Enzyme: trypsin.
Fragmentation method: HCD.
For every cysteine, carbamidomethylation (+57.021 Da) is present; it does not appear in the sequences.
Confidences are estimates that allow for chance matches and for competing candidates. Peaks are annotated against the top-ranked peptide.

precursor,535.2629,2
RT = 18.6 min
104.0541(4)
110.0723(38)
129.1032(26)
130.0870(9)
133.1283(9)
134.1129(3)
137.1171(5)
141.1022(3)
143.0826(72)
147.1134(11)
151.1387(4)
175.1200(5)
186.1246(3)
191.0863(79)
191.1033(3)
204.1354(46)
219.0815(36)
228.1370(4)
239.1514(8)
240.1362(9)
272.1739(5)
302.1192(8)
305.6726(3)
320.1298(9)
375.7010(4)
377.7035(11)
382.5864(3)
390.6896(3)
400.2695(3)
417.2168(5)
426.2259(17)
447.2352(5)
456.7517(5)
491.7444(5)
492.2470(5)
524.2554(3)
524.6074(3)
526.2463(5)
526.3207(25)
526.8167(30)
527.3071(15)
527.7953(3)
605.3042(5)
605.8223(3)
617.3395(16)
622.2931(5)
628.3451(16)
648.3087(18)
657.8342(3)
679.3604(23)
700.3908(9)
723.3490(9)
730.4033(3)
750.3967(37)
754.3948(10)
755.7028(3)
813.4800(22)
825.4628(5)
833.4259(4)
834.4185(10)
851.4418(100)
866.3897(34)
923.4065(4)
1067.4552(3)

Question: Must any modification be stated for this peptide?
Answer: Modifications to report: none.

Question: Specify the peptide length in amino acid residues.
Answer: 10 residues long.

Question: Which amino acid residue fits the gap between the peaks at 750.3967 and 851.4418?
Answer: The distance between the peaks is 101.0451, which fits the residue mass of threonine (T), 101.0477.

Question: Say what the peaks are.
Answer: 147.1134 = y1 +K, 204.1354 = y2 +G, 679.3604 = y6, 750.3967 = y7 +A, 375.7010 = y7++, 851.4418 = y8 +T, 426.2259 = y8++, 491.7444 = y9++ +M, 219.0815 = b2 +SM, 320.1298 = b3 +T, 866.3897 = b8, 923.4065 = b9 +G, 129.1032 = y1-H2O, 130.0870 = y1-NH3, 186.1246 = y2-H2O, 833.4259 = y8-H2O, 834.4185 = y8-NH3, 417.2168 = y8-H2O++, 302.1192 = b3-H2O, 191.0863 = a2, 104.0541 = M immonium, 492.2470 = y9++ 13C

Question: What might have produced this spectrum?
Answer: SMTAFRGDGK
Assignment confidence: very high

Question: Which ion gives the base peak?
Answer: m/z 851.4418: y8, the last 8 residues (TAFRGDGK), charge 1+.

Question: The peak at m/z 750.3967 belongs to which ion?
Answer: The annotation at m/z 750.3967 is y7, which stands for the last 7 residues (AFRGDGK), charge 1+.

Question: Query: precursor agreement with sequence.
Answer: The calculated value is m/z 535.2584, and the resulting error is +8.4 ppm.

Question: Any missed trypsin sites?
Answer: The sequence shows 1: after R6.